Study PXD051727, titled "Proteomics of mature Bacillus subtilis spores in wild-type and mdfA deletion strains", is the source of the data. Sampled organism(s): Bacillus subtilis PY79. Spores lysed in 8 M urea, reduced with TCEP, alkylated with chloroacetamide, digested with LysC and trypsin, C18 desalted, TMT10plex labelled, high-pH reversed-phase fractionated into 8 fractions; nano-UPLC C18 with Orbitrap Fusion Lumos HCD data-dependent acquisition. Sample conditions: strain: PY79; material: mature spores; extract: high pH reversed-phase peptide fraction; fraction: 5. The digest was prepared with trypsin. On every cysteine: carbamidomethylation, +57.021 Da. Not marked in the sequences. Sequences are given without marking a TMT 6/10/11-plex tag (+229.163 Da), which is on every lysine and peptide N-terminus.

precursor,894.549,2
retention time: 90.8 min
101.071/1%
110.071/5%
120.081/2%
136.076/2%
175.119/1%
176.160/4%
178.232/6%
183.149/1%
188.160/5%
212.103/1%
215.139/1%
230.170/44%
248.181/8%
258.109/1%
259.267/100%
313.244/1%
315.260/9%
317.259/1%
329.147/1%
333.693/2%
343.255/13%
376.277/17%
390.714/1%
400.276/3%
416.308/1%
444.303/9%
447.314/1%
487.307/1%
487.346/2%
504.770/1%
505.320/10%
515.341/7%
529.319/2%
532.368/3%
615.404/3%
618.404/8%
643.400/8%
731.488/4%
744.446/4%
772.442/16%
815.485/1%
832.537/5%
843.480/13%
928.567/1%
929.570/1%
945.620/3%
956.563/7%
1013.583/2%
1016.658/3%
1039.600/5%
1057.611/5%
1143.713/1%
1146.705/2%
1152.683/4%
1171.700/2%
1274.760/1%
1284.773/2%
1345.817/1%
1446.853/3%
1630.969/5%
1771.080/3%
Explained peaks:
101.071 imm(Q)
230.170 whole tag
315.260 a1
329.147 int(AQE)
343.255 b1
376.277 y1
416.308 a2
444.303 b2
487.307 y2-H2O
487.346 a3
505.320 y2
515.341 b3
615.404 a4
618.404 y3
643.400 b4
731.488 y4
744.446 a5
772.442 b5
815.485 a6
832.537 y5
843.480 b6
928.567 a7
929.570 a7 isotope
945.620 y6
956.563 b7
1016.658 y7
1039.600 b8-H2O
1057.611 b8
1152.683 b9-H2O
Sequences that fit:
1) LTAQEALTLIEK (prob. 0.99)
Mods: only the fixed ones | Formula: C75[13C]8H144N16[15N]2O24 | Theoretical neutral mass: 1787.0810 Da | Share of listed intensity explained: 54% | Bond coverage: 11 of 11 | From protein: Uncharacterized protein YvlB (yvlB, O34628) | Location: 17-28